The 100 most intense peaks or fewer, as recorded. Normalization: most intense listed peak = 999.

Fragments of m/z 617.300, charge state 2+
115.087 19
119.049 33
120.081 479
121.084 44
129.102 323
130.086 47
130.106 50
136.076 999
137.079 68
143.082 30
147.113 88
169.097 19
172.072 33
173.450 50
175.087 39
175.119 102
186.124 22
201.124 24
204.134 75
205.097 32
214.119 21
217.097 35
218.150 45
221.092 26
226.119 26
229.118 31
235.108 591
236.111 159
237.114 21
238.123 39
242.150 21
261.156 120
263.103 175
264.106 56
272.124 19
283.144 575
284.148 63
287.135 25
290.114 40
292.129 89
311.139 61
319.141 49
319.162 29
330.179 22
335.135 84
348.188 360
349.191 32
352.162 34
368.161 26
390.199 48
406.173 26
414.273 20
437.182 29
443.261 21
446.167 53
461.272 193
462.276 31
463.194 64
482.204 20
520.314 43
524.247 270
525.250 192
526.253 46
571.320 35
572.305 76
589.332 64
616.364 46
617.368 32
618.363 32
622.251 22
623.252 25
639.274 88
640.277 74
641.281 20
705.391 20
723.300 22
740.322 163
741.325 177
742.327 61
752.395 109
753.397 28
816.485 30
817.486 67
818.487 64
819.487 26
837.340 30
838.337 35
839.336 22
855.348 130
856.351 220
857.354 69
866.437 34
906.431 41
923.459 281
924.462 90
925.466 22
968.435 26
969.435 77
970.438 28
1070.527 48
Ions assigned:
y1: 147.113
y2: 204.134
y3: 261.156
y4: 348.188
y5: 461.272
y6: 589.332
y7: 752.395
y8: 866.437
y9: 923.459
y10: 1070.527
b2: 311.139
b3: 368.161
b4: 482.204
y1-H2O: 129.102
y1-NH3: 130.086
y2-H2O: 186.124
y4-H2O: 330.179
y5-H2O: 443.261
y6-H2O: 571.320
y6-NH3: 572.305
y9-NH3: 906.431
a2: 283.144
int(GN): 172.072
int(IS): 201.124
int(FG): 205.097
int(QI): 242.150
int(YQ): 292.129
int(FGN): 319.141
int(GNY): 335.135
int(NYQ): 406.173
int(GNYQ): 463.194
immonium F: 120.081
immonium Y: 136.076
immonium F isotope: 121.084
y1-H2O isotope: 130.106
immonium Y isotope: 137.079
a2 isotope: 284.148
y4 isotope: 349.191
y5 isotope: 462.276
y7 isotope: 753.397
y9 isotope: 924.462
y9 2nd isotope: 925.466
Possible peptides:
- YFGNYQISGGK (99%)
Modifications: none; Theoretical neutral mass: 1232.5826 Da; Share of listed intensity explained: 56%; Taxon: Fusobacterium nucleatum; Neutral mass: 1232.585 Da; Order not fixed by the main ion series: none

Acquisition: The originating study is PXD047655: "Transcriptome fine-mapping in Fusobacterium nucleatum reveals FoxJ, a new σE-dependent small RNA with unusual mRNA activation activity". Sample source (organism): Fusobacterium nucleatum subsp. nucleatum ATCC 23726. Sample conditions: strain: ATCC 23726; material: cells; genome: NZ_CP028109.1. For digestion, trypsin was used. Run on Orbitrap Fusion, fragmented with HCD.